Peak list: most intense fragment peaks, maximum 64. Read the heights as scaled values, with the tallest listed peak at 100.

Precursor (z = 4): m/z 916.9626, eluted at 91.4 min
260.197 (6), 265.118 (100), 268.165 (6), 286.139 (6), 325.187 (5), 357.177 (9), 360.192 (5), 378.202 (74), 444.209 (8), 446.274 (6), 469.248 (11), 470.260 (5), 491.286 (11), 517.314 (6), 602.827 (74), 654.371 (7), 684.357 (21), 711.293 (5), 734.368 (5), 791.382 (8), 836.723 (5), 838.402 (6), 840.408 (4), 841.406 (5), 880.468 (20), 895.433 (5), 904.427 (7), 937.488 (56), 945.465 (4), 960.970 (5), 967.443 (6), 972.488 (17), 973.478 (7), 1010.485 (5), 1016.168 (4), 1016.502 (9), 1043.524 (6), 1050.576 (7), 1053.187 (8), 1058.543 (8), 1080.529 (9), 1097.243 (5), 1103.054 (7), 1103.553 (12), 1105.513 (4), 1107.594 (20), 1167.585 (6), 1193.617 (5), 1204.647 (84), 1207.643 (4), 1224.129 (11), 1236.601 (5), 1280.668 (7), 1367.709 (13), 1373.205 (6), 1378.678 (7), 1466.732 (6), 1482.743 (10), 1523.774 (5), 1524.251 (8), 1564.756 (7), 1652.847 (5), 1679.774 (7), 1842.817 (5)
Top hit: TYLLQDGEGQILEGHSISAGLDYPGIGPEHAWLK
P(correct): 0.99
Modifications: none; Calculated monoisotopic mass: 3663.8209 Da; Precursor error: +0.1 ppm; Intensity explained: 77%; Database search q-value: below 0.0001; Protein: Tryptophan synthase beta chain (trpB, A1B8L3); Residues: 298-331; Measured neutral mass: 3663.821 Da
Peak labels: y2 260.197; b2 265.118; internal PGI 268.165; internal GLD 286.139; internal PGIG 325.187; internal LQD 357.177; b3-H2O 360.192; b3 378.202; y3 446.274; y8++ 469.248; internal LLQD 470.260; b4 491.286; y4 517.314; y11++ 602.827; y5 654.371; y12++ 684.357; b6 734.368; y7 880.468; y8 937.488; y29+++ 1016.168; y29+++ iso1 1016.502; y9 1050.576; y21++ 1103.054; y21++ iso1 1103.553; b10 1105.513; y10 1107.594; y22++ 1167.585; y11 1204.647; y23++ 1224.129; y24++ 1280.668; y12 1367.709; y26++ 1373.205; y13 1482.743; y15 1652.847

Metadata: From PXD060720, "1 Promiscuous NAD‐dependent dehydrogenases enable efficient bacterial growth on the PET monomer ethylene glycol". Sample species: Paracoccus denitrificans SD1. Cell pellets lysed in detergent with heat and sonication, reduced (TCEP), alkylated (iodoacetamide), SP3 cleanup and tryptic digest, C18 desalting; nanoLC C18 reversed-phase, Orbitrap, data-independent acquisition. The sample: material: cells. Digestion enzyme: trypsin. The fragmentation method was HCD, and the measurements were made on Orbitrap Exploris 480.